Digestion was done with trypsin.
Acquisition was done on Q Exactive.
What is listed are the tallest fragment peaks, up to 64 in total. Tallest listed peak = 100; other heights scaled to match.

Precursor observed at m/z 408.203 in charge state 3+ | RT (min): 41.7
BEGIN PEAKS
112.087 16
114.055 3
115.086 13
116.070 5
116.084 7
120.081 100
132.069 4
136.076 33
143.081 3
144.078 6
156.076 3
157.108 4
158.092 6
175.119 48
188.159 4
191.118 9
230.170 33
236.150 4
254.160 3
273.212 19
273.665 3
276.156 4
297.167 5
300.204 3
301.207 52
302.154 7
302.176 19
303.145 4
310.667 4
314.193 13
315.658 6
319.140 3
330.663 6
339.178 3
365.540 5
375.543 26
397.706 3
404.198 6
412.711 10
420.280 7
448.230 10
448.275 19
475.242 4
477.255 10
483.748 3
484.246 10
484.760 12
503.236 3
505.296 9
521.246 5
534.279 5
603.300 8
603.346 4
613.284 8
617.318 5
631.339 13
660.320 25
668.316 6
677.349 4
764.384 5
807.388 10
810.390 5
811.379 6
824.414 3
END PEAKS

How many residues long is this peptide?
The peptide has 8 residues.

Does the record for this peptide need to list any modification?
Yes, record a TMT 6/10/11-plex tag on the N-terminus and phosphorylation on S4.

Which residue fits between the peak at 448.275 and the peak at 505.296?
The two peaks differ by 57.021; this matches glycine (G), residue mass 57.021.

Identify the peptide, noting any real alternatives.
[+229.1629]-AFGS[+79.9663]GYRR
Assignment confidence: 99%

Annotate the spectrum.
y1 at 175.119, y4++ at 276.156, b1 at 301.207, b2 at 448.275, b3 at 505.296, y1-H2O at 157.108, y1-NH3 at 158.092, y2-NH3 at 314.193, y3-NH3 at 477.255, y4-NH3 at 534.279, y5-H3PO4++ at 310.667, y6-H3PO4 at 677.349, y6-H3PO4++ at 339.178, y7-H3PO4 at 824.414, y7-H3PO4++ at 412.711, b5-H3PO4 at 631.339, a1 at 273.212, a2 at 420.280, parent-H3PO4+++ at 375.543, Imm-R-NH3 at 112.087, Imm-F at 120.081, Imm-Y at 136.076, cleaved tag at 230.170